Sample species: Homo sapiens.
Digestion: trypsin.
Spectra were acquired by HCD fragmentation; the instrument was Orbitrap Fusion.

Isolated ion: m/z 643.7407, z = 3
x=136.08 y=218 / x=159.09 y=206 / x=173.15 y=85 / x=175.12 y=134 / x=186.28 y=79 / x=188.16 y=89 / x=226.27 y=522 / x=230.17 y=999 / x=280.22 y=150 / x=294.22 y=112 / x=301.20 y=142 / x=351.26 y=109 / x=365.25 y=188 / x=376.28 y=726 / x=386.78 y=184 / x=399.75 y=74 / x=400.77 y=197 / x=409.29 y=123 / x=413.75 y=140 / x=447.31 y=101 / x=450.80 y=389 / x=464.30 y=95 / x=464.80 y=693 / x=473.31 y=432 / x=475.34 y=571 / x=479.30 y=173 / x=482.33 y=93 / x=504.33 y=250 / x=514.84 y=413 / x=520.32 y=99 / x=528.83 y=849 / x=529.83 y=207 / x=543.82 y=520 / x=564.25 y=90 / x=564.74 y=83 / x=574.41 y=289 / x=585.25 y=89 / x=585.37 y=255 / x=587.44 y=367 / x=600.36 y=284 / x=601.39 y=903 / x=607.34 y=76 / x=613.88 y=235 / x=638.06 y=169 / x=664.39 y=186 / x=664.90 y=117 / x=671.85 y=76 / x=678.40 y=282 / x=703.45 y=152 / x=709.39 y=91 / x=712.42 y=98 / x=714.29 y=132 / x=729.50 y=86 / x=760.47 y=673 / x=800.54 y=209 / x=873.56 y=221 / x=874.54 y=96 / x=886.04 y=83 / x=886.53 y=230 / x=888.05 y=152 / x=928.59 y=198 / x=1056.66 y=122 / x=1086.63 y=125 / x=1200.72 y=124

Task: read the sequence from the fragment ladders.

For the precursor at m/z 643.7407 in charge state 3+, the neutral mass is 1928.200 Da.

y series, read from the C-terminus, starting from water plus a proton (19.018):
y1 376.28: +357.26 = K(+229.16)
y2 475.34: +99.06 = V
y3 574.41: +99.07 = V
y4 703.45: +129.04 = E
y5 760.47: +57.02 = G
y6 873.56: +113.09 = L/I
y 1200.72: +327.16 = residues left unassigned
Beyond the last y ion, up to the whole peptide (MH+): 728.49 = residues left unassigned

Series: b; read from: N-terminus; start: a proton (1.007):
b1 587.44: +586.43 = K(+229.16) with the terminal +229.16
b3 729.50: +142.06 = a mass that would fit A + A
b4 800.54: +71.04 = A
b5 928.59: +128.05 = Q
b6 1056.66: +128.07 = Q

Reading, N- to C-terminus: (tmt)-K(tmt)[gap 142.06]AQQLGEVVK(tmt) (unresolved stretches are given as masses). Read L as L or I.

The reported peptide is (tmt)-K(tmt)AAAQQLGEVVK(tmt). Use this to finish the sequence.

142.06: AA, 142.074 by calculation
Total: 1928.203 Da calculated, 1928.200 Da from the precursor.

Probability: 99%
Fragment annotation: intact tag (230.17); b1^2 (294.22); b3^2 (365.25); y1 (376.28); b4^2 (400.77); b5^2 (464.80); y2 (475.34); b6-17^2 (520.32); b6^2 (528.83); y3 (574.41); b7^2 (585.37); b1 (587.44); b8^2 (613.88); precursor-17^3 (638.06); b9^2 (678.40); y4 (703.45); b3 (729.50); y5 (760.47); b4 (800.54); y6 (873.56); b5 (928.59); b6 (1056.66); y9 (1200.72)